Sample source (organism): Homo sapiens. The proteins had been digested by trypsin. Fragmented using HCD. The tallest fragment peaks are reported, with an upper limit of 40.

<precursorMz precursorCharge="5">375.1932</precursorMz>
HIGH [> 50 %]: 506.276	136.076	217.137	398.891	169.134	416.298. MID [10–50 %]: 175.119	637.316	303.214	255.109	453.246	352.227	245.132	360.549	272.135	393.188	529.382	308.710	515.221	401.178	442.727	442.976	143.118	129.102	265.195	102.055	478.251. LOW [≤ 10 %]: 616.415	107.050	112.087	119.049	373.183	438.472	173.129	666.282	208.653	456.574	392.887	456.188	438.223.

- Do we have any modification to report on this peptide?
  Nope.

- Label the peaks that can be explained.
  175.119	y1
303.214	y2
416.298	y3
208.653	y3++
529.382	y4
265.195	y4++
616.415	y5
308.710	y5++
352.227	y6++
360.549	y9+++
398.891	y10+++
453.246	y11+++
272.135	b2
401.178	b3
515.221	b4
255.109	b2-NH3
373.183	a3
102.055	imm E
112.087	imm R-NH3
136.076	imm Y

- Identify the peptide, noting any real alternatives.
  DRENYDRGYSSLLKR [almost certain]

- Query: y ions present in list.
  y1, y2, y3, y4, y5, y6, y9, y10 and y11.